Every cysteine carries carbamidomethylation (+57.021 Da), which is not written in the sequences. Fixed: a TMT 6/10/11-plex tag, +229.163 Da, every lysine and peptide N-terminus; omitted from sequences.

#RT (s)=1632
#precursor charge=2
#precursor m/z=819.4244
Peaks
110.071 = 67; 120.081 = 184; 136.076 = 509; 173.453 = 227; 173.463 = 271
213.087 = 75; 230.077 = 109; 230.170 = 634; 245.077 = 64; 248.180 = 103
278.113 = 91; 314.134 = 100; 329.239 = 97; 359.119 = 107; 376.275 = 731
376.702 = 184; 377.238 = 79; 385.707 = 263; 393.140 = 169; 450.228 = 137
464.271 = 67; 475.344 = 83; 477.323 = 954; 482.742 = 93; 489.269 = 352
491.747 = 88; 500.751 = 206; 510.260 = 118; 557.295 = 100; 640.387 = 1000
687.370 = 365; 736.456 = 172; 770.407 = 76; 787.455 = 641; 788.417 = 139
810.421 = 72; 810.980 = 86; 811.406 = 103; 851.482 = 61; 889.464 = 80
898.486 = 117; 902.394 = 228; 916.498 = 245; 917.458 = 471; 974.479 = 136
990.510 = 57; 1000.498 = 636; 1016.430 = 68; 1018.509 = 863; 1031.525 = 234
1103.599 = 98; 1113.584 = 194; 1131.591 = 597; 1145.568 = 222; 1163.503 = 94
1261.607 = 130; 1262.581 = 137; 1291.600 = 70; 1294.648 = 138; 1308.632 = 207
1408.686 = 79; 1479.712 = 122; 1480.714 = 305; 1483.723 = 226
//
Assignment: FSCYDNFVK (secure)
Mods: only the fixed ones | Chemical formula: C70[13C]8H114N14[15N]2O20S | Theoretical neutral mass: 1636.8325 Da | Cleavages seen: 7 of 8 | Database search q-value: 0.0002 | Source protein: Mitochondrial protein C2orf69 (C2orf69, Q8N8R5) | Location: 160-168 | Protein's organism: Homo sapiens | Neutral mass: 1636.834 Da
What each peak is:
ion	m/z
y1	376.275
y2	475.344
y4	736.456
y5	851.482
y8	1261.607
b1	377.238
b2	464.271
b5	902.394
b6	1016.430
b7	1163.503
b8	1262.581
parent-18(2+)	810.421
imm F	120.081
imm Y	136.076
tag ion	230.170

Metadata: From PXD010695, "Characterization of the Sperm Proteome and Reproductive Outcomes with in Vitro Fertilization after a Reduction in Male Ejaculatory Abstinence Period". The sample is from Homo sapiens. Sample details: material: sperm from semen; clinical group: normal. The protein sample was treated with trypsin for digestion. MS/MS on Orbitrap Fusion, fragmentation by HCD.